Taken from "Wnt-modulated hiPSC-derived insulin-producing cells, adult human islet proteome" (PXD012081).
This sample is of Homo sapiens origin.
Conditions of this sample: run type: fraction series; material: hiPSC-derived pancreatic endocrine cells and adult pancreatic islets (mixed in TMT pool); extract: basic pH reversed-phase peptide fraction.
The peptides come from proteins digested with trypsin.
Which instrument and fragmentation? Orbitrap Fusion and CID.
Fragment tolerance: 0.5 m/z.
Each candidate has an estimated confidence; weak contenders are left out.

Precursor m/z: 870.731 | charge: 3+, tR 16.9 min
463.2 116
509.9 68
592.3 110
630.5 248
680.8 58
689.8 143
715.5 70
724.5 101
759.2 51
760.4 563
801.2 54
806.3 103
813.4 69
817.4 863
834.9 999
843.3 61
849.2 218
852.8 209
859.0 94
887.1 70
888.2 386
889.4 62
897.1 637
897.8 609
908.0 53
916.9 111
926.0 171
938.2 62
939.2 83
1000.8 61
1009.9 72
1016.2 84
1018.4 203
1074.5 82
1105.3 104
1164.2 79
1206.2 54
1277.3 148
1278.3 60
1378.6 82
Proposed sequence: [TMT6plex]-GQESQQMSTATSEQAGPAEQC[Carbamidomethyl]R (prob. 99%)
Modified residues: a TMT 6/10/11-plex tag on the N-terminus and carbamidomethylation on C21
Chemical formula: C99[13C]4H169N32[15N]O42S2
Calculated monoisotopic mass: 2609.1649 Da
Share of listed intensity explained: 61%
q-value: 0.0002
From protein: Transcription regulator protein BACH1 (BACH1, O14867)
Residues: 695-716
Precursor neutral mass: 2609.171 Da
Stretches of unproven order: G1-Q5, T9-A10, S12-E13, P17-A18, Q20-R22
Fragment annotation:
463.2 116 y(3)
509.9 68 unassigned
592.3 110 y(4)
630.5 248 unassigned
680.8 58 b(11)-H2O^2+
689.8 143 b(11)^2+
715.5 70 unassigned
724.5 101 b(12)-H2O^2+
759.2 51 b(5)
760.4 563 y(6)
801.2 54 unassigned
806.3 103 unassigned
813.4 69 unassigned
817.4 863 y(7)
834.9 999 unassigned
843.3 61 unassigned
849.2 218 unassigned
852.8 209 b(14)-H2O^2+
859.0 94 unassigned
887.1 70 b(6)
888.2 386 y(8)
889.4 62 y(8) iso1
897.1 637 b(15)^2+
897.8 609 unassigned
908.0 53 unassigned
916.9 111 b(16)-H2O^2+
926.0 171 b(16)^2+
938.2 62 unassigned
939.2 83 unassigned
1000.8 61 b(18)-H2O^2+
1009.9 72 b(18)^2+
1016.2 84 y(9)
1018.4 203 b(7)
1074.5 82 b(19)^2+
1105.3 104 b(8)
1164.2 79 unassigned
1206.2 54 unassigned
1277.3 148 b(10)
1278.3 60 b(10) iso1
1378.6 82 b(11)